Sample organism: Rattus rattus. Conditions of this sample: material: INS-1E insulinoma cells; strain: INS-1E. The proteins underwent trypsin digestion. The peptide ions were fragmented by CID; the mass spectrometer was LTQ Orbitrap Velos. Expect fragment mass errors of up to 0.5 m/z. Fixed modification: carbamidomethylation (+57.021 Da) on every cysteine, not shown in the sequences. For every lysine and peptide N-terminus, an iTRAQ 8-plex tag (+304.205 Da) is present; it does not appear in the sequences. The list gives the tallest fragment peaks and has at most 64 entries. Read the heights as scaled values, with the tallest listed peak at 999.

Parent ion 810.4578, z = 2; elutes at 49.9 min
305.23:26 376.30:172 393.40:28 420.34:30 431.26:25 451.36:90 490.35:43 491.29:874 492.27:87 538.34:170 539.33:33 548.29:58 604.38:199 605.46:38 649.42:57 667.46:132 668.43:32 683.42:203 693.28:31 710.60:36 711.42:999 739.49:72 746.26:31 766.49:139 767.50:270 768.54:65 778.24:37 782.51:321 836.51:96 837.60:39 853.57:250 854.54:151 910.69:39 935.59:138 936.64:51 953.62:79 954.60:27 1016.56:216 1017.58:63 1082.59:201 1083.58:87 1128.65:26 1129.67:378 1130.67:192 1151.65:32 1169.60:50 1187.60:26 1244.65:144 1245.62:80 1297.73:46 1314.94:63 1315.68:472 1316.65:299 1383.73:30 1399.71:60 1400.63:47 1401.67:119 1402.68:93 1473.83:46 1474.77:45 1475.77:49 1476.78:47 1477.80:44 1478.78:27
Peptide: ADLYSVESK - secure
PTMs: only the fixed ones; Chemical formula: C58[13C]14H118N16[15N]2O23; Theoretical neutral mass: 1618.9028 Da; Precursor error: -1.1 ppm; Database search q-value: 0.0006; From protein: Omega-amidase NIT2 (Nit2, Q497B0); Measured neutral mass: 1618.901 Da
Peak identities: 376.30 [b1]; 451.36 [y1]; 491.29 [b2]; 492.27 [b2 iso1]; 538.34 [y2]; 539.33 [y2 iso1]; 604.38 [b3]; 605.46 [b3 iso1]; 649.42 [y3-H2O]; 667.46 [y3]; 668.43 [y3 iso1]; 739.49 [a4]; 766.49 [y4]; 767.50 [b4]; 768.54 [b4 iso1]; 836.51 [b5-H2O or y5-NH3]; 853.57 [y5]; 935.59 [b6-H2O]; 936.64 [b6-H2O iso1]; 953.62 [b6]; 954.60 [b6 iso1]; 1016.56 [y6]; 1017.58 [y6 iso1]; 1082.59 [b7]; 1083.58 [b7 iso1]; 1129.67 [y7]; 1130.67 [y7 iso1]; 1151.65 [b8-H2O]; 1169.60 [b8]; 1244.65 [y8]; 1245.62 [y8 iso1]